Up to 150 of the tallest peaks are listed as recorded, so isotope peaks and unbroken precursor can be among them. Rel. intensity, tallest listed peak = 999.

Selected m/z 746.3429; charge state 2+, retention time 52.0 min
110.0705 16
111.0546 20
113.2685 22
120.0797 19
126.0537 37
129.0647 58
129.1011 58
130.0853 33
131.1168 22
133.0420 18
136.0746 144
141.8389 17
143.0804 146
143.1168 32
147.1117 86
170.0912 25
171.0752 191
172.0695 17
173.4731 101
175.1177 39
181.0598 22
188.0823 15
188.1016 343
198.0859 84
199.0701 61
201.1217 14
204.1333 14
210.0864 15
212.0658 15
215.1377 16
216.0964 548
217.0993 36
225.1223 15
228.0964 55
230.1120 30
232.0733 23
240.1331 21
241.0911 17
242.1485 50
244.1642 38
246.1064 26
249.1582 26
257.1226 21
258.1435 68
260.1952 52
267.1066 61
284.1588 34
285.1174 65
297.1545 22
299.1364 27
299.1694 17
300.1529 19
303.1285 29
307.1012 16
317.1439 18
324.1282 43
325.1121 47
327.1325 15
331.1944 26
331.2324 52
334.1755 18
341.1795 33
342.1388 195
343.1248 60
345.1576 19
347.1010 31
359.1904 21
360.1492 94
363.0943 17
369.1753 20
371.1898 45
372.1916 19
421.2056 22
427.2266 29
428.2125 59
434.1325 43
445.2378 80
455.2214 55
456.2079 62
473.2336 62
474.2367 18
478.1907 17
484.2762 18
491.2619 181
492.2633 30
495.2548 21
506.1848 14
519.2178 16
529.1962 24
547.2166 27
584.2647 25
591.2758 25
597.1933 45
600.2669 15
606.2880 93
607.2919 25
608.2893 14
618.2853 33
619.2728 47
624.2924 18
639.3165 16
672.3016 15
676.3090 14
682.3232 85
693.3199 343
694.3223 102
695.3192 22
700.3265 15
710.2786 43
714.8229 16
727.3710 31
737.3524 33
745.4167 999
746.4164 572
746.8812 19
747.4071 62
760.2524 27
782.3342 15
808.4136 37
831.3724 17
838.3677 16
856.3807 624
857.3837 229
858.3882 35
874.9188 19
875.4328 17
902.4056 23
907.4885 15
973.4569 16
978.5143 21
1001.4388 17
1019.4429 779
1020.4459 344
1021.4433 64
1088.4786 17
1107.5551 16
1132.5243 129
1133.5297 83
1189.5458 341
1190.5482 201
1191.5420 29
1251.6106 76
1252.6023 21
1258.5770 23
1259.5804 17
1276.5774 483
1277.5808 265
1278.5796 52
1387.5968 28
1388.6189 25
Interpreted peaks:
147.1117 → y(1)
260.1952 → y(2)
331.2324 → y(3)
491.2619 → y(4)
606.2880 → y(5)
693.3199 → y(6)
856.3807 → y(7)
1019.4429 → y(8)
1132.5243 → y(9)
1189.5458 → y(10)
1276.5774 → y(11)
216.0964 → b(2)
303.1285 → b(3)
360.1492 → b(4)
473.2336 → b(5)
129.1011 → y(1)-H2O
130.0853 → y(1)-NH3
838.3677 → y(7)-H2O
1001.4388 → y(8)-H2O
1258.5770 → y(11)-H2O
198.0859 → b(2)-H2O
199.0701 → b(2)-NH3
285.1174 → b(3)-H2O
342.1388 → b(4)-H2O
343.1248 → b(4)-NH3
455.2214 → b(5)-H2O
456.2079 → b(5)-NH3
618.2853 → b(6)-H2O
619.2728 → b(6)-NH3
782.3342 → b(7)-NH3
188.1016 → a(2)
445.2378 → a(5)
228.0964 → internal-TSG-H2O
232.0733 → internal-C(+57.02)A
240.1331 → internal-SGL-H2O
246.1064 → internal-TSG
258.1435 → internal-SGL
299.1364 → internal-YY-CO
327.1325 → internal-YY
334.1755 → internal-GLY
345.1576 → internal-C(+57.02)AL
347.1010 → internal-DC(+57.02)A
359.1904 → internal-TSGL
363.0943 → internal-SDC(+57.02)
421.2056 → internal-SGLY
434.1325 → internal-SDC(+57.02)A
133.0420 → immonium C(cam)
136.0746 → immonium Y
217.0993 → b(2) isotope
474.2367 → b(5) isotope
492.2633 → y(4) isotope
607.2919 → y(5) isotope
694.3223 → y(6) isotope
695.3192 → y(6) 2nd isotope
857.3837 → y(7) isotope
858.3882 → y(7) 2nd isotope
1020.4459 → y(8) isotope
1021.4433 → y(8) 2nd isotope
1133.5297 → y(9) isotope
1190.5482 → y(10) isotope
1191.5420 → y(10) 2nd isotope
1259.5804 → y(11)-H2O isotope
1277.5808 → y(11) isotope
1278.5796 → y(11) 2nd isotope
Best match: NTSGLYYSDC(+57.02)ALK (0.99)
Modified residues: carbamidomethylation on C10
Formula: C64H98N16O23S
Calculated monoisotopic mass: 1490.6711 Da
Mass error: +0.1 ppm
Cleavages seen: 11 of 12
Residues whose order the peaks leave open: N1-T2

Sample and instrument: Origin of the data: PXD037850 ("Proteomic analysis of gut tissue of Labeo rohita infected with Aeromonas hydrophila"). The sample derives from Labeo rohita. Experimental condition: material: intestine tissue; treatment: vehicle (PBS injection); time: 48 hours post infection. The peptides result from digestion with trypsin. Mass spectrometer: Orbitrap Fusion. Fragmentation method: HCD.